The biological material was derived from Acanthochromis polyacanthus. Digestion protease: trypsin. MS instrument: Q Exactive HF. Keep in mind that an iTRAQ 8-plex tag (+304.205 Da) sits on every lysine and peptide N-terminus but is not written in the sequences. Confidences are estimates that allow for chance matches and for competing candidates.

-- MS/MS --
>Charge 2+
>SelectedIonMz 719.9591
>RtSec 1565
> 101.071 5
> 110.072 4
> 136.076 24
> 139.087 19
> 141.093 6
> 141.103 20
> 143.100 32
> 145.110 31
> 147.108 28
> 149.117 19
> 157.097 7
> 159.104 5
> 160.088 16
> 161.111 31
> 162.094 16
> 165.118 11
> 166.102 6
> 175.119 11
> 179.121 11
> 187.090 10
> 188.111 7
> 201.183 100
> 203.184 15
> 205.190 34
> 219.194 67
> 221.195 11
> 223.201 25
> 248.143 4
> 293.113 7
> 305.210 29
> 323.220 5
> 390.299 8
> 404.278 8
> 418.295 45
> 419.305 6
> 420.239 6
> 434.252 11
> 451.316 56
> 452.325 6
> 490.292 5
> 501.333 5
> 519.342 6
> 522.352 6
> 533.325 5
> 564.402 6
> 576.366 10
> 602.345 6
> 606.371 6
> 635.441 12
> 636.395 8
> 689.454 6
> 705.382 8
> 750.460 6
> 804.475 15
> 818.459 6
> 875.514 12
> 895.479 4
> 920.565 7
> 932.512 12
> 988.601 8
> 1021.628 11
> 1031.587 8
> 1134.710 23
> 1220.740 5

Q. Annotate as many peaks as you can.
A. {"y1": 451.316, "y2": 564.402, "y3": 635.441, "y4": 750.460, "y6": 920.565, "y7": 1021.628, "b1": 418.295, "b2": 519.342, "b3": 576.366, "b4": 689.454, "b5": 804.475, "b6": 875.514, "b7": 988.601, "b2-H2O": 501.333, "a1": 390.299, "whole tag": 305.210}

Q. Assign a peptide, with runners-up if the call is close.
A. LTGIDALK, probability 0.99

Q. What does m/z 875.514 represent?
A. For m/z 875.514, the assignment is b6: the first 6 residues (LTGIDA), charge 1+.